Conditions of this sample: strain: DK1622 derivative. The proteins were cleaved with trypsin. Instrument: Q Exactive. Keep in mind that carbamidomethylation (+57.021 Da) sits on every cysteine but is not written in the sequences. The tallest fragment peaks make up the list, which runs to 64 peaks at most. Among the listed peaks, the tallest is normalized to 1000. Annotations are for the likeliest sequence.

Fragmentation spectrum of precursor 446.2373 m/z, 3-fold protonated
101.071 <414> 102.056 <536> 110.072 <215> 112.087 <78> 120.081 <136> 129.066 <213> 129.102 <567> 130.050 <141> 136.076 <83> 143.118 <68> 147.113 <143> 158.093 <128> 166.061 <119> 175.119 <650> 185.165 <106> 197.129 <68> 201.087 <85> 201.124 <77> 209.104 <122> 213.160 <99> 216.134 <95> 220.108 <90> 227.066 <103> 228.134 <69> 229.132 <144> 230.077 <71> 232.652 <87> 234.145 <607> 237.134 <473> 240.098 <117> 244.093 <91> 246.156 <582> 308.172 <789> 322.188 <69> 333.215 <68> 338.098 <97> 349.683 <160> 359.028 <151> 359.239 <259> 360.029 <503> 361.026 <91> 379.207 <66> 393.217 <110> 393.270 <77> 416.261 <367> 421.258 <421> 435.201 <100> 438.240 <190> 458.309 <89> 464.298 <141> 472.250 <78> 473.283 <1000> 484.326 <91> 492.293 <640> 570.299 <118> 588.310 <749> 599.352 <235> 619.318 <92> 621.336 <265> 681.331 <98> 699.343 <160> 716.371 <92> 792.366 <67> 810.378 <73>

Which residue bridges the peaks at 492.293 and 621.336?
That is a gap of 129.043, so it matches glutamate (E) (residue mass 129.043).

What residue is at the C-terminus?
Arginine, i.e. R.

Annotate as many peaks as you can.
175.119 y(1)
246.156 y(2)
359.239 y(3)
416.261 y(4)
473.283 y(5)
588.310 y(6)
716.371 y(7)
619.318 y(12)^2
237.134 b(2)
308.172 b(3)
421.258 b(4)
492.293 b(5)
621.336 b(6)
158.093 y(1)-NH3
229.132 y(2)-NH3
570.299 y(6)-H2O
699.343 y(7)-NH3
349.683 y(7)-H2O^2
464.298 a(5)
201.087 AE internal
209.104 HA internal
228.134 GGL internal
230.077 DGG internal
244.093 QD internal
322.188 HAL internal
101.071 imm. Q
102.056 imm. E
110.072 imm. H
112.087 imm. R-NH3

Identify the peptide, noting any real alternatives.
VHALAEQDGGLAR [firm, 99%]

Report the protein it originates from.
Serine/threonine protein kinase (MXAN_4434, Q1D418), residues 72 to 84.

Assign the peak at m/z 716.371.
Ion y(7) is the peak at m/z 716.371: the last 7 residues (QDGGLAR), charge 1+.

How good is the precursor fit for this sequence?
m/z (calc) = 446.2371; error = +0.4 ppm.

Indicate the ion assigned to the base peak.
The signal at m/z 473.283 is annotated y(5): the last 5 residues (GGLAR), charge 1+.